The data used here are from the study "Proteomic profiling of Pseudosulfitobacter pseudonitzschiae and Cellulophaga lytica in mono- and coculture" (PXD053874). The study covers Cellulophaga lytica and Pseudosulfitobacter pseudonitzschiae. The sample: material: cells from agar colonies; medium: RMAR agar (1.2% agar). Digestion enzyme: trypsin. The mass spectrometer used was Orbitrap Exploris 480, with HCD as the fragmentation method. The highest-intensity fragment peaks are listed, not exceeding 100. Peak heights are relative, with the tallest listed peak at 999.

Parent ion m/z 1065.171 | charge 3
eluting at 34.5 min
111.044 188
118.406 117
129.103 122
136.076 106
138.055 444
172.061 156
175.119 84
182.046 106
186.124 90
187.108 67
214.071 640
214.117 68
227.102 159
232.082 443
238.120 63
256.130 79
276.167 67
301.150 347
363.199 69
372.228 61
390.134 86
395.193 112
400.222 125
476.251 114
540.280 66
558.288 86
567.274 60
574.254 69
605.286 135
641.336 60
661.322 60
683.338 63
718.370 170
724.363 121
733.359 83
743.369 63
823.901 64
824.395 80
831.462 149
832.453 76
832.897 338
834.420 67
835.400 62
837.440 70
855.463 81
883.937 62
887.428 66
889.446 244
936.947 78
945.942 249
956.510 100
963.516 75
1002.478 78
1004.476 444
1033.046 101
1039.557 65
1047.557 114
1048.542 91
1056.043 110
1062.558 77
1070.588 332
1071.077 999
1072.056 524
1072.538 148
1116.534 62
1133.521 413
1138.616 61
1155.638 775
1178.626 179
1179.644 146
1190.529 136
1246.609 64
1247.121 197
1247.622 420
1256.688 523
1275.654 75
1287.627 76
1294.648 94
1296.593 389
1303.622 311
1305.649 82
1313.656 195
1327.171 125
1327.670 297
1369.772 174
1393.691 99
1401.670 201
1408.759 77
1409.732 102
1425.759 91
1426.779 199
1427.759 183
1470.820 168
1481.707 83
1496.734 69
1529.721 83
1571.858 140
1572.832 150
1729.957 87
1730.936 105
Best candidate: YKDYLENTYIPEPASLYEN[Deamidated]GNNGSIATR
Match confidence: probable, 90%
Mods: deamidation on N19 | Explained intensity: 23% | Protein match: Sulfatase (Celly_0444, F0R9F7) | Protein positions: 217-244 | Taxon: Cellulophaga lytica | Precursor neutral mass: 3192.491 Da | Residues whose order the peaks leave open: Y1-L5, E6-Y9, P11-E12, P13-L16, G20-N21, N22-A26
Annotated peaks: 136.076 = immonium Y, 175.119 = y1, 238.120 = internal PAS-H2O, 256.130 = internal PAS, 276.167 = y2, 395.193 = internal PEPA, 567.274 = y11++, 661.322 = internal PASLYE, 683.338 = b5, 718.370 = y7, 823.901 = y16-H2O++, 824.395 = y16-NH3++, 832.897 = y16++, 889.446 = y9, 936.947 = y18-H2O++, 945.942 = y18++, 1002.478 = y19++, 1004.476 = y10, 1133.521 = y11, 1190.529 = b9, 1296.593 = y12, 1303.622 = b10, 1529.721 = b12